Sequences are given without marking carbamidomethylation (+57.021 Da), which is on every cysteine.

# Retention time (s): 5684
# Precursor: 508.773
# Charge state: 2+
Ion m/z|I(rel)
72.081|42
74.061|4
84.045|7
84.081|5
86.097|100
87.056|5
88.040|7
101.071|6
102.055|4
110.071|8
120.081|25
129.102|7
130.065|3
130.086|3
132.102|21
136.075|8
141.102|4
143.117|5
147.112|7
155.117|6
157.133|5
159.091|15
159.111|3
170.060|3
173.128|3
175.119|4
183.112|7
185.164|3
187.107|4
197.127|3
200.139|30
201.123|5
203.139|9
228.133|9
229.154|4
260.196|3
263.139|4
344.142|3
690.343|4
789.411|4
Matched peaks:
- y1 +K, 147.112
- y2 +L, 260.196
- y5 +DEW, 690.343
- y6 +V, 789.411
- b2 +NL, 228.133
- y1-H2O, 129.102
- y1-NH3, 130.086
- a1, 87.056
- a2, 200.139
- int VDE, 344.142
- V immonium, 72.081
- E-H2O immonium, 84.045
- K-NH3 immonium, 84.081
- L/I immonium, 86.097
- D immonium, 88.040
- E immonium, 102.055
- W immonium, 159.091
Candidate: NLVDEWLK (0.95)
Mods: none
Theoretical neutral mass: 1015.5338 Da
Matched intensity: 64%
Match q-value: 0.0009
From protein: Intestinal-type alkaline phosphatase isoform X1 (alpi.2, A0AC58IF05)
Observed mass: 1015.531 Da

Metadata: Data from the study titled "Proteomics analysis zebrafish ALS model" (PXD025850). The sample analysed here came from Danio rerio. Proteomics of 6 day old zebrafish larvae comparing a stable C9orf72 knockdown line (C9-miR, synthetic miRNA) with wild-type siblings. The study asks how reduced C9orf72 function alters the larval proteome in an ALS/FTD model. Recorded for this sample: material: whole larvae; time: 6 days post fertilization. The proteins underwent trypsin digestion. Instrument of acquisition: Q Exactive.